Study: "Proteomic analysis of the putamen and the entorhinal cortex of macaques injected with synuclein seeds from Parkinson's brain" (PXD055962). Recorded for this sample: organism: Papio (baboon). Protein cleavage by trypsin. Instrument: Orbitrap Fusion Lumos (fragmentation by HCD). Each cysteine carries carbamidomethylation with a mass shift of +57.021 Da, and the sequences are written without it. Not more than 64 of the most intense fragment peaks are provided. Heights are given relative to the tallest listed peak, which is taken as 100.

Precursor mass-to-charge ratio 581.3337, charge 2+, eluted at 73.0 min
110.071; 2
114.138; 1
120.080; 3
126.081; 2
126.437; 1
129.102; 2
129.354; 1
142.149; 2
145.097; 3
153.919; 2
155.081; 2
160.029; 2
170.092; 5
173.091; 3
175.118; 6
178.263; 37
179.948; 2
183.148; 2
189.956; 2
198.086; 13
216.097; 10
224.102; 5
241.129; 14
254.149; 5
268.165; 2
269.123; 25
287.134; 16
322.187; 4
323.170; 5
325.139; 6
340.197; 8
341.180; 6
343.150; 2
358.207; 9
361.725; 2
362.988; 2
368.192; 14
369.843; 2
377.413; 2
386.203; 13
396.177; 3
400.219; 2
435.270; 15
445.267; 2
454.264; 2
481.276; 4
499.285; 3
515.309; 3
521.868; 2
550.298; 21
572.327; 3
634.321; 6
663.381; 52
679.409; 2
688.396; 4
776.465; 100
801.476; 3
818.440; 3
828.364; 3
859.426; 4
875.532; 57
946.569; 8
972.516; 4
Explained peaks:
y1 +R	175.118
y2 +F	322.187
y3 +I	435.270
y4 +D	550.298
y5 +L	663.381
y6 +I	776.465
y7 +V	875.532
y8 +A	946.569
b3 +GGT	216.097
b4 +A	287.134
b5 +V	386.203
b6 +I	499.285
y9-H2O^2	515.309
b3-H2O	198.086
b4-H2O	269.123
b5-H2O	368.192
b6-H2O	481.276
a5	358.207
precursor-H2O^2	572.327
internal-TA-CO	145.097
internal-TA-H2O	155.081
internal-TA	173.091
Imm-F	120.080
Interpretation: GGTAVILDIFR [0.99]
PTMs: none; Monoisotopic mass: 1160.6554 Da; Precursor error: -2.2 ppm; Backbone bonds with an ion: 8 of 10; From protein: N-terminal EF-hand calcium-binding protein 2 (NECAB2, A0A2I3LJM5)